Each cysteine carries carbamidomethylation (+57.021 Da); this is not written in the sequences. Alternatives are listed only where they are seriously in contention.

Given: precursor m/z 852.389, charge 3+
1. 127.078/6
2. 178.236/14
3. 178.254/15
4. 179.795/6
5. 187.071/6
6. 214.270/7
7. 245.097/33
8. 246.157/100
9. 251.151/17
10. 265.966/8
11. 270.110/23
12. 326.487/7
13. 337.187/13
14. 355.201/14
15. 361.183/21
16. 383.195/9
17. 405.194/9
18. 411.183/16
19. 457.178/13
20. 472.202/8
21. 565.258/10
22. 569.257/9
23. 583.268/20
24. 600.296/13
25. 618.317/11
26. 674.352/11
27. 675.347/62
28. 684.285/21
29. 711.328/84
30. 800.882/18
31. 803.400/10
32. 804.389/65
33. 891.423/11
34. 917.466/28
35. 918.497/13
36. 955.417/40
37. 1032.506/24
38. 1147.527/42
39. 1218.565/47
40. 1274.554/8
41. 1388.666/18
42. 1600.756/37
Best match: LHCTAQPM[Oxidation]PDGLADDIEGGTVN[Deamidated]AR
Estimated confidence: good
Could also be: LHCTAQP[Oxidation]MPDGLADDIEGGTVN[Deamidated]AR - speculative
Same sequence; the site is what is uncertain.
Formula: C104H167N31O40S2
Monoisotopic mass: 2554.1428 Da
Intensity explained: 81%
Bonds covered: 15 of 23
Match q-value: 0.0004
Protein's organism: Caenorhabditis elegans
Labelled peaks, assuming the first: 187.071 is int AD | 245.097 is int PM[Oxidation] | 246.157 is y2 | 251.151 is b2 | 270.110 is int PDG | 361.183 is y3 | 383.195 is int PDGL | 411.183 is b3 | 457.178 is int PM[Oxidation]PD | 565.258 is b5-H2O | 569.257 is int PDGLAD | 583.268 is b5 | 618.317 is y6 | 675.347 is y7 | 711.328 is b6 | 800.882 is y16++ | 804.389 is y8 | 891.423 is b8-CH4SO | 917.466 is y9 | 955.417 is b8 | 1032.506 is y10 | 1147.527 is y11 | 1218.565 is y12 | 1388.666 is y14 | 1600.756 is y16

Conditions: Species sampled: Caenorhabditis elegans. Sample conditions: material: whole body; genotype: wild type; treatment: Escherichia coli OP50 (control); time: 12 h post L4 (young adult); medium: peptone-free medium plates. Proteolytic enzyme: trypsin. Measured on Orbitrap Fusion Lumos (HCD).